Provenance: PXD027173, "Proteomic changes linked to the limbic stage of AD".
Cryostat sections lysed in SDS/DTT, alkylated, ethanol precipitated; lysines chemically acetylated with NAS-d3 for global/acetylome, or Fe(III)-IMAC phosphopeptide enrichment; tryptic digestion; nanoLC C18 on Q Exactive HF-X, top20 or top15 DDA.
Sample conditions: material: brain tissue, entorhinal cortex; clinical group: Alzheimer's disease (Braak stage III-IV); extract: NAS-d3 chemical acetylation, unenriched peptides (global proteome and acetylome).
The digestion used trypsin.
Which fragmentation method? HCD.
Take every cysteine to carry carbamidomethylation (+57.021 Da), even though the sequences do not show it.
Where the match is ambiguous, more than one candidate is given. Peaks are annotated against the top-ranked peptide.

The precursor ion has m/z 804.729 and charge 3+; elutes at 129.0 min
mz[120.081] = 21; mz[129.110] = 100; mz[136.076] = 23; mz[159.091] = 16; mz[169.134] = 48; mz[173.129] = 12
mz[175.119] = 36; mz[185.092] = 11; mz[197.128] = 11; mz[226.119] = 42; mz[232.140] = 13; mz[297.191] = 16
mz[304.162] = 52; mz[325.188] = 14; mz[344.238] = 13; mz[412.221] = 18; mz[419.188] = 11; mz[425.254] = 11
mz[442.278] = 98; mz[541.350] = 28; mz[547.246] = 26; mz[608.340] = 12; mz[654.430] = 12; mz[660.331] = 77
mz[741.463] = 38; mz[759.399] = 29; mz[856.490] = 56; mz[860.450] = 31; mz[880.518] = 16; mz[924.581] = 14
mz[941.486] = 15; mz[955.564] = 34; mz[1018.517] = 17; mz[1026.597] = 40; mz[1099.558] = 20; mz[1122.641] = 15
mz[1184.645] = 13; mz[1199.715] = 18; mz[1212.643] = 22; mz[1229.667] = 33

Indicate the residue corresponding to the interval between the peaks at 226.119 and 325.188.
Observed difference: 99.069. Matching residue: valine (V). Residue mass: 99.068.

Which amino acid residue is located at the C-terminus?
R, arginine.

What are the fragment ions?
y1+ +R at 175.12, y2+ +E at 304.16, y3+ +D at 419.19, y4+ +Q at 547.25, y5+ +L at 660.33, y6+ +V at 759.40, y7+ +T at 860.45, y9+ +GT at 1018.52, b3+ +GAP at 226.12, b4+ +V at 325.19, b7+ +PSV at 608.34, a4+ at 297.19, int(PSVQ) at 412.22, imm W at 159.09

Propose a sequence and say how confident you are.
GAPVPSVQWLDEDGTTVLQDER
How sure: firm, 99%
Lower-ranked matches: n/a

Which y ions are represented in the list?
y1, y2, y3, y4, y5, y6, y7 and y9.

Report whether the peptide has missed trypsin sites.
None present.

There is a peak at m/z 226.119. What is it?
What appears at m/z 226.119 is b3+, namely the first 3 residues (GAP), charge 1+.

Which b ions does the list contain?
b3, b4 and b7.